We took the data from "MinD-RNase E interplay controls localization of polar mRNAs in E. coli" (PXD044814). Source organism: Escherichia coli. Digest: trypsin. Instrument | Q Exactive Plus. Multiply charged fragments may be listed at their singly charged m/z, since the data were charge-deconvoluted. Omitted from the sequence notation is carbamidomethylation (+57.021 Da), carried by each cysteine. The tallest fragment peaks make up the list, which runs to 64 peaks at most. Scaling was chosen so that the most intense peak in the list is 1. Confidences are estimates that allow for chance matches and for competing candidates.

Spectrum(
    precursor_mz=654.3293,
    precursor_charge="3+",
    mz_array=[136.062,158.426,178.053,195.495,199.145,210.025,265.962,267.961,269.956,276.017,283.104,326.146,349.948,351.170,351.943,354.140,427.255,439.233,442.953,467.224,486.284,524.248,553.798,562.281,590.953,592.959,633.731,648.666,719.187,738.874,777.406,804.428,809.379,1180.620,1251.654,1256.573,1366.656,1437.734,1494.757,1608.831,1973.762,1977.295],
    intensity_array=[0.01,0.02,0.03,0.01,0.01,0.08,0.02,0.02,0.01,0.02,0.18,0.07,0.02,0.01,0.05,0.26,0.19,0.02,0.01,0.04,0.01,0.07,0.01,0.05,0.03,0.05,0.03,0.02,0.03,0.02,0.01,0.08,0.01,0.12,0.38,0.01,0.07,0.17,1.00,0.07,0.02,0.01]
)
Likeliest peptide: (-17.03)-QGNALGWATAGGSGFRGSRK, probable
Mods: cyclisation to pyroglutamate on the N-terminus
Formula: C84H129N29O26
Calculated mass: 1959.9664 Da
Explained intensity: 72%
Bond coverage: 6 of 19
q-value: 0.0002
Source protein: Small ribosomal subunit protein uS11 (rpsK, P0A7S1)
Location: 38-57
Order not shown by the fragments: Q1-N3, T9-K20
Peak identities:
1180.620 y12
1251.654 y13 +A
1437.734 y14 +W
1494.757 y15 +G
804.428 y16(2+) +L
283.104 b3 +(-17.03)-QGN
354.140 b4 +A
467.224 b5 +L
524.248 b6 +G
439.233 y8-NH3(2+)
738.874 y15-H2O(2+)
326.146 a4